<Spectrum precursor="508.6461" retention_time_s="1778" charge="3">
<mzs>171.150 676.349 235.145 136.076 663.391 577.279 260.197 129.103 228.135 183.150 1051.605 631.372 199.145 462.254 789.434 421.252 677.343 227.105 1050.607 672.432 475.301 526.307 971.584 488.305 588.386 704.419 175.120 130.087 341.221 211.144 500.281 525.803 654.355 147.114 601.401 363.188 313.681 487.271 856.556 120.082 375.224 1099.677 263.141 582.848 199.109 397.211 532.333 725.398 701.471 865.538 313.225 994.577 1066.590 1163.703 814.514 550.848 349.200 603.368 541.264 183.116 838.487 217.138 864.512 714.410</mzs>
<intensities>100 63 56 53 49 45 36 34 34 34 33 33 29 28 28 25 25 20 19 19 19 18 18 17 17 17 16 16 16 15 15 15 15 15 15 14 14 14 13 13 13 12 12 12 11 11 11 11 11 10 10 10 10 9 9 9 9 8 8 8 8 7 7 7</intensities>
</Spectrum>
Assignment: VVPEKDALALIDLK
Estimated confidence: firm
Mods: none
Mass error: +12.7 ppm
Bond coverage: 10 of 13
From protein: Control of competence regulator ComK, YlbF/YmcA (DEACI_0144, A0A8S0W1L7)
Protein positions: 59-72
Protein's organism: Acididesulfobacillus acetoxydans
Measured neutral mass: 1522.916 Da
Order taken from the database: P3-E4, A7-L8
Matched peaks: y1 = 147.11; y2 = 260.20; y3 = 375.22; y4 = 488.31; y5 = 601.40; y6 = 672.43; y8 = 856.56; y9 = 971.58; y10 = 1099.68; y12²⁺ = 663.39; b2 = 199.15; y1-H2O = 129.10; y1-NH3 = 130.09; y13-NH3²⁺ = 704.42; a2 = 171.15; int PEKDA = 541.26
Likely co-fragmented peptide: GGLLVDVGMR, charge 2, m/z 508.78; its peaks: y1 = 175.12; b3 = 228.14; b4 = 341.22; y4 = 462.25; y5 = 577.28; y6 = 676.35; y7 = 789.43

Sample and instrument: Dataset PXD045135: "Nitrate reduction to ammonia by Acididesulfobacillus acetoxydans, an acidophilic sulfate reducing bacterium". The analysed material came from Acididesulfobacillus acetoxydans. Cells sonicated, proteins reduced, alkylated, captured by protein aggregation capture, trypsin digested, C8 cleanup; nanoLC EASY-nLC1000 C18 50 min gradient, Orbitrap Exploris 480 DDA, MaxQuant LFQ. Experimental condition: strain: DSM 29876; material: cells; medium: anoxic basal medium with glycerol and yeast extract; time: mid-exponential phase; treatment: nitrate as electron acceptor (20 mM nitrate). Digestion was done with trypsin. Run on Orbitrap Exploris 480, fragmented with HCD.